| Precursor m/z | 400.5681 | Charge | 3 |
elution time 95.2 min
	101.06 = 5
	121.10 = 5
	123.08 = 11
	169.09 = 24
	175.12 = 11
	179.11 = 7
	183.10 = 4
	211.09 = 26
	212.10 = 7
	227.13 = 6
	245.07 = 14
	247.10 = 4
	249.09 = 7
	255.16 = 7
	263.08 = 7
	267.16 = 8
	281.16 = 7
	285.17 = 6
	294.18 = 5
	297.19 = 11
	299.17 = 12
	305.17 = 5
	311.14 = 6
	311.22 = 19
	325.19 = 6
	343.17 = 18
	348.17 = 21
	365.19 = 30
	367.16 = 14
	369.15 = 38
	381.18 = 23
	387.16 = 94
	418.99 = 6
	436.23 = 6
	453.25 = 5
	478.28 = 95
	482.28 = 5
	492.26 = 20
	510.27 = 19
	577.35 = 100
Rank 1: QVAPGGIVIW[Trp->Kynurenin]R
Match confidence: 90%
Modified residues: oxidation to kynurenine on W10
Formula: C55H90N16O14
Calculated mass: 1198.6822 Da
Precursor mass error: +0.2 ppm
Explained intensity: 47%
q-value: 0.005
Protein: Betaine lipid synthase (BTA1, Q6DN05)
Taxon: Chlamydomonas reinhardtii
Neutral mass: 1198.682 Da
Order taken from the database: Q1-A3, P4-G5
Assigned peaks: y4 at 577.35; y3 at 478.28; y2 at 365.19; y2-NH3 at 348.17; b6-H2O at 492.26; b6 at 510.27; b3 at 299.17; y1 at 175.12; b3-H2O at 281.16; int. PGG at 212.10; b5-NH3 at 436.23; a6 at 482.28; b5 at 453.25; y2++ at 183.10

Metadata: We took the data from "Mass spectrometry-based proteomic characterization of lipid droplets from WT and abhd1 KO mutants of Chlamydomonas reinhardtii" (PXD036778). Sample species: Chlamydomonas reinhardtii. Lipid droplets isolated by sucrose gradient flotation from French-press lysed N-starved cells, detergent and salt washed, trypsin digested, nanoLC-MS/MS on Q Exactive HF, label-free. Enzyme used for proteolysis: trypsin. Data were collected on Q Exactive HF.